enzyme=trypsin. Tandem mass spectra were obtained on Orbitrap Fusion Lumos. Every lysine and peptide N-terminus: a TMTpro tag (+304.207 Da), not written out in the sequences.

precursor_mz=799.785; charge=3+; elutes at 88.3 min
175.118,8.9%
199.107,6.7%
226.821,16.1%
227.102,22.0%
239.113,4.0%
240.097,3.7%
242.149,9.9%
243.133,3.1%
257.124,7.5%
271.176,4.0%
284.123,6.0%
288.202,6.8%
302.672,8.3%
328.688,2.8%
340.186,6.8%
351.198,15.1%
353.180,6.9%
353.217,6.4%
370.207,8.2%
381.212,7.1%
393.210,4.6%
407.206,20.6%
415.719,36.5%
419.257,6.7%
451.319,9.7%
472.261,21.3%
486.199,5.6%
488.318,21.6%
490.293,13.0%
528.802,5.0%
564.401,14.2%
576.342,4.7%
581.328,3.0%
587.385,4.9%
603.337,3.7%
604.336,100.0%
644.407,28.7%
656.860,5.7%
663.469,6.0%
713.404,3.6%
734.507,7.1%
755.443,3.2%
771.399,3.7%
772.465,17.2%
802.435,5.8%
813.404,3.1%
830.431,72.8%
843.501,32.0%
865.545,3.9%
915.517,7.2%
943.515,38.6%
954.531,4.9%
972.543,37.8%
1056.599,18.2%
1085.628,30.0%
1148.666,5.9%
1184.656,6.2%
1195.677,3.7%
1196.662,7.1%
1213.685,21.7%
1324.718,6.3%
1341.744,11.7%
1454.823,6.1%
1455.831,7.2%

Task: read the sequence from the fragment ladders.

For precursor m/z 799.785 and charge 3+: neutral mass 2396.333 Da.

Beginning at water plus a proton (19.018), read the y ions from the C-terminus:
y1 175.118: +156.100 = R
y2 288.202: +113.084 = L/I
y4 488.318: +200.116 = a gap (could be L/I + S, or T + V, in either order)
y5 587.385: +99.067 = V
y6 644.407: +57.022 = G
y7 772.465: +128.058 = Q
y8 843.501: +71.036 = A
y9 972.543: +129.042 = E
y10 1085.628: +113.085 = L/I
y11 1213.685: +128.057 = Q
y12 1341.744: +128.059 = Q
y13 1454.823: +113.079 = L/I
Beyond the last y ion, up to the whole peptide (MH+): 942.52 = a gap, not read here

Take a proton (1.007) as the start and read the b series from the N-terminus:
b1 419.257: +418.250 = N with the terminal +304.21
b2 490.293: +71.036 = A
b3 604.336: +114.043 = N
b5 830.431: +226.095 = a gap (could be E + P, in either order)
b6 943.515: +113.084 = L/I
b7 1056.599: +113.084 = L/I
b8 1184.656: +128.057 = Q

That gives NAN[gap 226.095]LLQQLEAQGV[gap 200.116]LR; these steps do not settle the rest. Leu and Ile weigh the same, so both are written L.

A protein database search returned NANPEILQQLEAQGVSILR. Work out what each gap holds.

Gap 226.095 -> PE (226.095)
Gap 200.116 -> SI (200.116)
The peptide's calculated mass is 2396.335 Da.

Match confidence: high
Matched peaks: 175.12 y1, 199.11 int(PE-CO), 227.10 int(PE), 242.15 int(LQ), 243.13 int(EI), 257.12 int(QQ), 271.18 y2-NH3, 288.20 y2, 340.19 int(PEI), 370.21 int(LQQ), 419.26 b1, 488.32 y4, 490.29 b2, 576.34 a3, 581.33 int(PEILQ), 587.39 y5, 604.34 b3, 644.41 y6, 755.44 y7-NH3, 772.47 y7, 802.44 a5, 813.40 b5-NH3, 830.43 b5, 843.50 y8, 915.52 a6, 943.52 b6, 954.53 y17 2+, 972.54 y9, 1056.60 b7, 1085.63 y10, 1184.66 b8, 1195.68 y11-H2O, 1196.66 y11-NH3, 1213.69 y11, 1324.72 y12-NH3, 1341.74 y12, 1454.82 y13, 1455.83 y13 isotope